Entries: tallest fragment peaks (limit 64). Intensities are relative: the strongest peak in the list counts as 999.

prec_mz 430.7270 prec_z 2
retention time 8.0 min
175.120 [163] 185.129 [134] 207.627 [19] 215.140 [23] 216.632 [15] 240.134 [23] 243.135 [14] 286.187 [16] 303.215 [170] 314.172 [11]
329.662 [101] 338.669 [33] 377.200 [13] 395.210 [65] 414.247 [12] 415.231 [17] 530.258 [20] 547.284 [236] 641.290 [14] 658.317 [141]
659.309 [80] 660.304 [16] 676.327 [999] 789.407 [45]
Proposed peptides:
  AIEDEKR 95%
Modified residues: none | Elemental formula: C35H61N11O14 | Calculated mass: 859.4399 Da | Error: -0.6 ppm | Matched intensity: 92% | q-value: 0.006 | Observed mass: 859.439 Da | Order not shown by the fragments: D4-E5
Peaks accounted for: 175.120 is y1, 303.215 is y2, 547.284 is y4, 676.327 is y5, 338.669 is y5²⁺, 789.407 is y6, 395.210 is y6²⁺, 185.129 is b2, 314.172 is b3, 286.187 is y2-NH3, 414.247 is y3-H2O, 415.231 is y3-NH3, 530.258 is y4-NH3, 658.317 is y5-H2O, 329.662 is y5-H2O²⁺, 215.140 is internal-IE-CO, 243.135 is internal-IE

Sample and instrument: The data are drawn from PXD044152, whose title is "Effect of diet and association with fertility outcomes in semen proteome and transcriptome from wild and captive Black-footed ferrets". The sample originates from Mustela nigripes. Sample details: material: semen (pooled by diet group); method: C18 nanoLC 60 min, Orbitrap Exploris 480, data-dependent acquisition. Proteins were proteolysed with trypsin.